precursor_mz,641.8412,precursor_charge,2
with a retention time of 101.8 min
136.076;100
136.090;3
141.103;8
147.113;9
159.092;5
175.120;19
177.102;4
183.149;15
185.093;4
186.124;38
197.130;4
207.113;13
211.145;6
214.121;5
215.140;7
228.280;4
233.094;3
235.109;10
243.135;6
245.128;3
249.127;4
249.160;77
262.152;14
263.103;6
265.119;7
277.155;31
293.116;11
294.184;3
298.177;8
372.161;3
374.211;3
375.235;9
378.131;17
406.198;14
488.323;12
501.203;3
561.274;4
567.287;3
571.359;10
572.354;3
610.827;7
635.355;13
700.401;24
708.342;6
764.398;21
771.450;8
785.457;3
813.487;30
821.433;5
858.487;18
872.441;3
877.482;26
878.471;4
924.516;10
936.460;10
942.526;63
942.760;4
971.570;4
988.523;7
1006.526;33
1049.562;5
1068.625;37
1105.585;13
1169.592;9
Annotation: {"175.120": "y1 +R", "262.152": "y2 +S", "375.235": "y3 +L", "488.323": "y4 +L", "635.355": "y5 +M[Oxidation]", "764.398": "y6 +E", "877.482": "y7 +L", "1006.526": "y8 +E", "1169.592": "y9 +Y", "277.155": "b2 +LY", "406.198": "b3 +E", "245.128": "y2-NH3", "571.359": "y5-CH4SO", "700.401": "y6-CH4SO", "813.487": "y7-CH4SO", "942.526": "y8-CH4SO", "988.523": "y8-H2O", "1105.585": "y9-CH4SO", "249.160": "a2", "215.140": "EL-CO internal", "243.135": "EL internal", "265.119": "YE-CO internal", "293.116": "YE internal", "374.211": "M[Oxidation]LL internal", "136.076": "Imm-Y"}
Proposed sequence: LYELEM[Oxidation]LLSR, probability 0.99
Elemental formula: C57H95N13O18S
Calculated monoisotopic mass: 1281.6639 Da
Matched intensity: 65%
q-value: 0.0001
Protein: 3-hydroxyisobutyryl-CoA hydrolase, mitochondrial (A0A8R2QV38)
Taxon: Bombyx mori
Neutral mass: 1281.668 Da
Stretches of unproven order: none
Likely co-fragmented peptide: SFIDLFNANSR/2 at m/z 642.32, with b2 235.109, y5 561.274, y6 708.342, y7 821.433, y8 936.460

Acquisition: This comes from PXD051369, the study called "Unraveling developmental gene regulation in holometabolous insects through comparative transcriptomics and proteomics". The sample under study is from Bombyx mori. Sample details: material: whole animal; time: pupa, day 3 post-pupation; stage: pupa. Enzyme used for proteolysis: trypsin. Acquisition details: instrument Orbitrap Exploris 480, fragmentation HCD.